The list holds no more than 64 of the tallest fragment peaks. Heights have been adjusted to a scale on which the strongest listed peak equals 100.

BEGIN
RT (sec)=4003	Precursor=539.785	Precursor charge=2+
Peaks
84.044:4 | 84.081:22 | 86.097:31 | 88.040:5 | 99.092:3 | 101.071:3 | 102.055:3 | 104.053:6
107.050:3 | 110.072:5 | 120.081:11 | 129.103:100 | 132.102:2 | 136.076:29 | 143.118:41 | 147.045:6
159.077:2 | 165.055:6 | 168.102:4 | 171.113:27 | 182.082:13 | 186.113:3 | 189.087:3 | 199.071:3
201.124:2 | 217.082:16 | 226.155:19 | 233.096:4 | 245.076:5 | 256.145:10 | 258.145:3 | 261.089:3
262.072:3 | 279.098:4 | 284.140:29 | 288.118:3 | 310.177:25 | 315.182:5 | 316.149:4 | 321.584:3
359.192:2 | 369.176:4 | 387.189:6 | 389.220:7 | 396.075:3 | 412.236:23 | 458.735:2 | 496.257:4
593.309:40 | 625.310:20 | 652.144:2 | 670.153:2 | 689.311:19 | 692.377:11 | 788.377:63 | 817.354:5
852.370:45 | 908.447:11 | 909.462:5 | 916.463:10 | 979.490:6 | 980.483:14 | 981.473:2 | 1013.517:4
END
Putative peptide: VASEVPWKY
Probability: 0.99
Chemical formula: C52H75N11O14 | Monoisotopic mass: 1077.5495 Da | Source protein: N-acetyllactosaminide beta-1,6-N-acetylglucosaminyl-transferase (GCNT2, Q8N0V5) | Position in protein: 178-186 | Precursor neutral mass: 1077.555 Da
Fragment ions:
| m/z | ion |
|---|---|
| 84.044 | E-H2O immonium |
| 84.081 | K-NH3 immonium |
| 102.055 | E immonium |
| 136.076 | Y immonium |
| 143.118 | a2 |
| 171.113 | b2 |
| 182.082 | y1 |
| 258.145 | b3 |
| 288.118 | int ASE |
| 310.177 | y2 |
| 316.149 | int SEV |
| 359.192 | a4 |
| 369.176 | b4-H2O |
| 387.189 | b4 |
| 412.236 | int PWK |
| 496.257 | y3 |
| 593.309 | y4 |
| 692.377 | y5 |
| 908.447 | y7 |
| 979.490 | y8 |

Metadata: The sample under study is from Homo sapiens. Sample details: extract: MHC class I immunoprecipitated peptides. No protease was added before measurement. The data come from orbitrap.